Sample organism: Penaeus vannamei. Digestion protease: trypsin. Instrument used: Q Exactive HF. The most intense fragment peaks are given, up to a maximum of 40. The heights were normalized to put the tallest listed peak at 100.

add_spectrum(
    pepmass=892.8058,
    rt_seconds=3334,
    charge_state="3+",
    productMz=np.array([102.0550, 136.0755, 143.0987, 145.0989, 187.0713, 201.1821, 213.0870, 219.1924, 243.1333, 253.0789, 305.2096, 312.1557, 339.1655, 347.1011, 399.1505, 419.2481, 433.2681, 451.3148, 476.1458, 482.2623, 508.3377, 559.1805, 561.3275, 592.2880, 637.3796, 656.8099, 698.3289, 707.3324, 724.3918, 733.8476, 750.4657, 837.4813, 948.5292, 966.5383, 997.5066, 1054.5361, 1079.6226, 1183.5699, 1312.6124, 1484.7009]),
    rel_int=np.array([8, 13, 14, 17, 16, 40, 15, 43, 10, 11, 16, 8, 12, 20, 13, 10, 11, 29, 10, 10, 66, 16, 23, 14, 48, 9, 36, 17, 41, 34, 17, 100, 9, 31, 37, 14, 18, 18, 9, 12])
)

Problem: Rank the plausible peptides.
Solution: [+304.2054]-GAGAYIC[+57.0215]GEETALIESLEGK[+304.2054], near certain, 99%

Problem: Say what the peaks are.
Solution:
451.3148	y1
508.3377	y2
637.3796	y3
750.4657	y4
419.2481	y5++
966.5383	y6
1079.6226	y7
433.2681	b2
561.3275	b4
724.3918	b5
837.4813	b6
997.5066	b7
1054.5361	b8
1183.5699	b9
1312.6124	b10
1484.7009	b12
948.5292	y6-H2O
187.0713	internal GE
243.1333	internal IE
347.1011	internal C[+57.0215]GE
476.1458	internal C[+57.0215]GEE
102.0550	immonium E
136.0755	immonium Y
305.2096	cleaved tag

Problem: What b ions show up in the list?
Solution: b2, b4, b5, b6, b7, b8, b9, b10 and b12.